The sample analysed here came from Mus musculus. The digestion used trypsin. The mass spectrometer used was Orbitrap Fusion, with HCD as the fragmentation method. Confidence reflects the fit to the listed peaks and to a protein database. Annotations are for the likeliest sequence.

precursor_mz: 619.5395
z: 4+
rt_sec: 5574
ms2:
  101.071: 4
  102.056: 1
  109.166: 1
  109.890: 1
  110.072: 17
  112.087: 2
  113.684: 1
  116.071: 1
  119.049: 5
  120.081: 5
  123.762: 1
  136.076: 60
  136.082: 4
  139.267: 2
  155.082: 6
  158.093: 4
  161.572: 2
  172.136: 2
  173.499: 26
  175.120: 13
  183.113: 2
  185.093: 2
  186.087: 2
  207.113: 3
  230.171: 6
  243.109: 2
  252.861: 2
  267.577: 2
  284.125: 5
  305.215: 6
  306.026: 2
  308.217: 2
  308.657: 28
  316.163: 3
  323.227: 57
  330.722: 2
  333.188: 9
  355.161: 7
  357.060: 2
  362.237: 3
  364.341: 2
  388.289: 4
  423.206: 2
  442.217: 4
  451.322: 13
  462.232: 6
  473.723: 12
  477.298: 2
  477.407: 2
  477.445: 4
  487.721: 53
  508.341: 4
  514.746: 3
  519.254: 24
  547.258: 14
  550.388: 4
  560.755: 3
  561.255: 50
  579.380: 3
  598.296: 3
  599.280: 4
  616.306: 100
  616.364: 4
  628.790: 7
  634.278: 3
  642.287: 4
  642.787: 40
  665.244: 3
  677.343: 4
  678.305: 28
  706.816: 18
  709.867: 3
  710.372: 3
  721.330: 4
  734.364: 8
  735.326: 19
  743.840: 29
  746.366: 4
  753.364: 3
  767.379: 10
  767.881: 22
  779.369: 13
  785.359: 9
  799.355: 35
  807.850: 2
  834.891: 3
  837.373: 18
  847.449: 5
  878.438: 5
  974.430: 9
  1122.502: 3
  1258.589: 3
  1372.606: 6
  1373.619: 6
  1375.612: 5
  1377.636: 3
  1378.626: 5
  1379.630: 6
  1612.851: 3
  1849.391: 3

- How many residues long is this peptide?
  19 residues.

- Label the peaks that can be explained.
  imm(Q) = 101.07, imm(E) = 102.06, imm(H) = 110.07, imm(R-NH3) = 112.09, imm(F) = 120.08, imm(Y) = 136.08, int PG = 155.08, y1-NH3 = 158.09, y1 = 175.12, int GQ = 186.09, int GGQ = 243.11, int PGE = 284.13, tag ion = 305.22, y6 2+ = 308.66, y3-NH3 = 316.16, y3 = 333.19, int PGEA = 355.16, y4 = 462.23, b5 2+ = 487.72, y5 = 519.25, b6 2+ = 561.26, y6-H2O = 598.30, y6-NH3 = 599.28, y6 = 616.31, b7-NH3 2+ = 634.28, b7 2+ = 642.79, b3 = 677.34, b8 2+ = 678.31, b9 2+ = 706.82, b10 2+ = 735.33, y7 = 779.37, b11 2+ = 799.36, b4 = 837.37, y8 = 878.44, b5 = 974.43

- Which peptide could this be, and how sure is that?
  {"[TMTpro]-ENEC[Carbamidomethyl]HFYAGGQVYPGEASR": "secure, 99%"}

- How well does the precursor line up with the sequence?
  The calculated m/z is 619.5384, so the error is +1.7 ppm.

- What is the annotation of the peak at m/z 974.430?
  The ion b5 gives the peak at m/z 974.430; it corresponds to the first 5 residues (ENECH), charge 1+.

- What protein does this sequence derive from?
  Peroxiredoxin-4 (Prdx4, O08807), residues 51 to 69.